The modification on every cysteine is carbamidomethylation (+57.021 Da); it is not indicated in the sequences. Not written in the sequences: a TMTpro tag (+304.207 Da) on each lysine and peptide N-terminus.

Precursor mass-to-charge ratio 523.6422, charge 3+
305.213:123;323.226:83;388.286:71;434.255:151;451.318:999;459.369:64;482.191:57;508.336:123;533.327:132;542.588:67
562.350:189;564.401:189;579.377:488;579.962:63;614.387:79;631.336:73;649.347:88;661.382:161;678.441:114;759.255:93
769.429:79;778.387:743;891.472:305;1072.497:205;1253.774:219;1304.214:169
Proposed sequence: ENTELVQK
Certainty: 0.99
Other candidates: none close
Theoretical neutral mass: 1567.9067 Da
Precursor mass error: -1.2 ppm
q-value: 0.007
From protein: Transport and Golgi organization protein 1 homolog (MIA3, Q5JRA6)
Order taken from the database: N2-T3
Peak labels:
305.213,intact tag
434.255,b1
451.318,y1
562.350,y2-NH3
579.377,y2
631.336,b3-H2O
649.347,b3
678.441,y3
778.387,b4
891.472,b5

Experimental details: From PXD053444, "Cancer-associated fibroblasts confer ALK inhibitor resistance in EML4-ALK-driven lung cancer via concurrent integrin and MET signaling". Sample origin: Homo sapiens. Peptides were produced with trypsin as the protease. MS used: Q Exactive.